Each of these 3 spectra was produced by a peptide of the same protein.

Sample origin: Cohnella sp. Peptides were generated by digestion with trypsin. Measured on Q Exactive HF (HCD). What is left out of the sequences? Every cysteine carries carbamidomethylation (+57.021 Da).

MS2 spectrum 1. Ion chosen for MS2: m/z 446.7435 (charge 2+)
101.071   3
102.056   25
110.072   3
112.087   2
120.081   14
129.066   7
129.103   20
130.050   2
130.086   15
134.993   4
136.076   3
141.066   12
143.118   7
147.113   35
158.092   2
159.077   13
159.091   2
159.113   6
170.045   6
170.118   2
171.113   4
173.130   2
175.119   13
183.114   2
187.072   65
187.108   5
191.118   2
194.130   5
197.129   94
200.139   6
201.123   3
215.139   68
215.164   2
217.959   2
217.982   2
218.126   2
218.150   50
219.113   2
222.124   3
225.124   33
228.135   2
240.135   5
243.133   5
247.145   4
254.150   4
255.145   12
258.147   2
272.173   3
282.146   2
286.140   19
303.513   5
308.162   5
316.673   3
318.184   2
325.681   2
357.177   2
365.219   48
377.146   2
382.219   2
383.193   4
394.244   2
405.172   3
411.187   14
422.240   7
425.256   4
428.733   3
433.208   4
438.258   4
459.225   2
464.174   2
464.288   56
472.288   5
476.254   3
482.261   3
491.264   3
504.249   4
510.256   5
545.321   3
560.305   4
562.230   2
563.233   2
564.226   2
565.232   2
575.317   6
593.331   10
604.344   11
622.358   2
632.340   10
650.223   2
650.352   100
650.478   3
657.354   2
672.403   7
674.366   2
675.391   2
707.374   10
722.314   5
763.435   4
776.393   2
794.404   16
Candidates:
* ELGEVFAK: 99%
Assignments:
y6: 650.352
a2: 215.139
internal GE: 187.072
y4: 464.288
y2: 218.150
y3: 365.219
y1: 147.113
b2-H2O: 225.124
a1: 102.056
y1-H2O: 129.103
internal GEV: 286.140
y1-NH3: 130.086
b4-H2O: 411.187
F immonium: 120.081
internal GE-CO: 159.077
y5: 593.331
y6-H2O: 632.340
internal LG-CO: 143.118
y2-H2O: 200.139
y5-H2O: 575.317
b2: 243.133
b5-H2O: 510.256
internal GEVF: 433.208
y7: 763.435
internal VF: 247.145
internal LG: 171.113
y2-NH3: 201.123
y6-H2O++: 316.673
b3-H2O: 282.146
internal FA: 219.113
y6++: 325.681
y7++: 382.219
internal FA-CO: 191.118
internal VFA: 318.184

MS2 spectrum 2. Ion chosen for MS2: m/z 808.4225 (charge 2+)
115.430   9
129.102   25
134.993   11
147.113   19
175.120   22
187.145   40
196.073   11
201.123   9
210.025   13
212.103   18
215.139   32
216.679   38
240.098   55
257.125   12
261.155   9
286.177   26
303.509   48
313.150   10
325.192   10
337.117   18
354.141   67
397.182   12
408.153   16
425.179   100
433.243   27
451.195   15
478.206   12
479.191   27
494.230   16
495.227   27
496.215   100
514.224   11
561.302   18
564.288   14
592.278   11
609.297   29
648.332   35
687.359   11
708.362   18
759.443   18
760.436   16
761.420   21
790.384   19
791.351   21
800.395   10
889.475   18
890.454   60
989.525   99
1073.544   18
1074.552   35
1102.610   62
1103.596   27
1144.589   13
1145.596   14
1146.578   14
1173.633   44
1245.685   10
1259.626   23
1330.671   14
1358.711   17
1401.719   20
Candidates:
* [Acetyl]-TNNAAIVELSQTANK: 99%
Assignments:
b4-H2O: 425.179
b5-H2O: 496.215
y9: 989.525
b3-H2O: 354.141
y10: 1102.610
y8: 890.454
b2-H2O: 240.098
y11: 1173.633
y6: 648.332
b6-H2O: 609.297
y4: 433.243
y1-H2O: 129.102
y7: 761.420
y1: 147.113
y5: 561.302
b7-H2O: 708.362
y13: 1358.711
internal NAA: 257.125
b5: 514.224
internal LS: 201.123
y2: 261.155

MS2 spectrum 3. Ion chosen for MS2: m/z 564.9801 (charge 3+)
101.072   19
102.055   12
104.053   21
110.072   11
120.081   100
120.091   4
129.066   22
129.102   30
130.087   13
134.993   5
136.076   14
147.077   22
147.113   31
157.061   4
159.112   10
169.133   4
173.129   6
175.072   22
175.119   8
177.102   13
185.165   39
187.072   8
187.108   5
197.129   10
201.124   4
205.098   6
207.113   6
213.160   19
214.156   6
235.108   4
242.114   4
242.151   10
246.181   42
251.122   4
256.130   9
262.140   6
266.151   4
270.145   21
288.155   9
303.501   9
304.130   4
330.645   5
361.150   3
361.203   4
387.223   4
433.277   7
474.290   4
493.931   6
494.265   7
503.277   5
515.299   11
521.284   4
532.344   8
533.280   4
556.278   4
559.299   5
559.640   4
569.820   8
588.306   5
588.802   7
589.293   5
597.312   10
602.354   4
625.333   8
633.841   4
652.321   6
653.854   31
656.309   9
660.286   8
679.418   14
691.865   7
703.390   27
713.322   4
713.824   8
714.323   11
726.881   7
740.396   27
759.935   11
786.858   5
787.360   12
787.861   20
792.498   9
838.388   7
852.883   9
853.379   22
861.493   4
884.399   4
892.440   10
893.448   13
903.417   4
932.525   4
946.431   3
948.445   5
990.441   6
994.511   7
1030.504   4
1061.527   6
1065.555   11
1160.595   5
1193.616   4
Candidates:
* SSIVLQADNKYIDVK: 99%
Assignments:
y2: 246.181
y11++: 653.854
y1: 147.113
y1-H2O: 129.102
y12++: 703.390
b2: 175.072
a2: 147.077
b3-H2O: 270.145
Q immonium: 101.072
Y immonium: 136.076
y1-NH3: 130.087
y9: 1065.555
y13++: 759.935
y10++: 597.312
b3: 288.155
y10-NH3++: 588.802
y8: 994.511
y10-H2O++: 588.306
prec-NH3+++: 559.299
y3: 361.203
y4: 474.290
y10: 1193.616
b4: 387.223
y9++: 533.280
y7-H2O: 861.493
b2-H2O: 157.061

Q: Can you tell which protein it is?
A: HPr family phosphocarrier protein (KB449_15890, A0ABT6TI19, Cohnella hashimotonis).

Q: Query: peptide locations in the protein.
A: TNNAAIVELSQTANK (2-16), SSIVLQADNKYIDVK (19-33), ELGEVFAK (63-70).

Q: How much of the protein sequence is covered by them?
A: 48% of the protein: 38 of 79 residues.